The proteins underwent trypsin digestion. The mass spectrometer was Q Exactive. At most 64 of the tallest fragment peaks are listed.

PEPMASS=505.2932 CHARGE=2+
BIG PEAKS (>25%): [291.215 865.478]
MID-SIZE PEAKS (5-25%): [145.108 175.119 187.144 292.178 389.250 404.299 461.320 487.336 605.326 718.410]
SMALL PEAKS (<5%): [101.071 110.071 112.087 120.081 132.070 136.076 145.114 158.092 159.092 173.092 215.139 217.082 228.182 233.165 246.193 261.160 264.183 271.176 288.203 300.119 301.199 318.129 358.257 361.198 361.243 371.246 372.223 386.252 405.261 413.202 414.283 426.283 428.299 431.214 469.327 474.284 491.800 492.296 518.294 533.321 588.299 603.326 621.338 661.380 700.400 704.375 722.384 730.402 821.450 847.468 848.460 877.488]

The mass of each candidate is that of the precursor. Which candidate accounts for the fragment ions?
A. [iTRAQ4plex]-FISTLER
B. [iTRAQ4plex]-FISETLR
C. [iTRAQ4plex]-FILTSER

Best fit: B

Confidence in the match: 99%
Fragment annotation: 175.119: y(1), 288.203: y(2), 389.250: y(3), 518.294: y(4), 605.326: y(5), 718.410: y(6), 292.178: b(1), 405.261: b(2), 492.296: b(3), 621.338: b(4), 722.384: b(5), 158.092: y(1)-NH3, 271.176: y(2)-NH3, 372.223: y(3)-NH3, 588.299: y(5)-NH3, 700.400: y(6)-H2O, 474.284: b(3)-H2O, 603.326: b(4)-H2O, 704.375: b(5)-H2O, 264.183: a(1), 300.119: int(SET-H2O), 318.129: int(SET), 431.214: int(ISET), 112.087: Imm-R-NH3, 120.081: Imm-F, 145.108: cleaved tag